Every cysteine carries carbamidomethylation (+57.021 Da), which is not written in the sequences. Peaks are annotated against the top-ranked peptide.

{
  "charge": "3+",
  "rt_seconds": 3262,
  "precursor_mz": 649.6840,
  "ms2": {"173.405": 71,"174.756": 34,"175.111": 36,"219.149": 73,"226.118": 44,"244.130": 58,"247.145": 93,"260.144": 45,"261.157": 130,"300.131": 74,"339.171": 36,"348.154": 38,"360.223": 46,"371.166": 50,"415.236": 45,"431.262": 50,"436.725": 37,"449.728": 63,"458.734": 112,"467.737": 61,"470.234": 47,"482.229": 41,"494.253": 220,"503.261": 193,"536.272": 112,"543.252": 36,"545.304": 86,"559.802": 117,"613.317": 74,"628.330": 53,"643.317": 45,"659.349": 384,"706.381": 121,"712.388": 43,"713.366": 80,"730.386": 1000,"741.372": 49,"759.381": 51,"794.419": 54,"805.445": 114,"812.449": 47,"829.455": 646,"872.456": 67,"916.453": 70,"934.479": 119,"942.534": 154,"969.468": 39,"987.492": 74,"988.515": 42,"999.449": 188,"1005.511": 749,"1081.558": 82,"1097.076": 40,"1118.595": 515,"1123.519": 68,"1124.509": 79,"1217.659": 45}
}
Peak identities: y(2) +NK at 261.16, y(3) +V at 360.22, y(4) +A at 431.26, y(5) +N at 545.30, y(6) +N at 659.35, y(7) +A at 730.39, y(8) +V at 829.46, y(8)^2 at 415.24, y(9) +L at 942.53, b(2) +VF at 247.15, b(8) at 934.48, b(8)^2 at 467.74, b(9) +A at 1005.51, b(9)^2 at 503.26, b(10) +L at 1118.60, b(10)^2 at 559.80, b(11) +V at 1217.66, b(15)^2 at 794.42, y(2)-17 at 244.13, y(7)-17 at 713.37, y(14)-18^2 at 712.39, b(8)-18 at 916.45, b(8)-18^2 at 458.73, b(9)-18 at 987.49, b(9)-18^2 at 494.25, a(2) at 219.15, int. MK at 260.14, int. ANN at 300.13, int. ANNA at 371.17, int. PETTAL at 613.32
Leading candidate: VFMKPETTALVANNAVNK, very strong
Modified residues: none; Calculated monoisotopic mass: 1946.0295 Da; Backbone bonds with an ion: 10 of 17; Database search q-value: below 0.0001; From protein: Cyclic pyranopterin monophosphate synthase (moaC, A0A0D8FXC7); Measured neutral mass: 1946.030 Da; Order not fixed by the main ion series: V1-F2, M3-T8, N17-K18

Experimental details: This one is from Ferrimicrobium acidiphilum DSM 19497. Experimental condition: strain: DSM 19497; material: cells. Cleavage enzyme: trypsin. Measured on Orbitrap Fusion (HCD).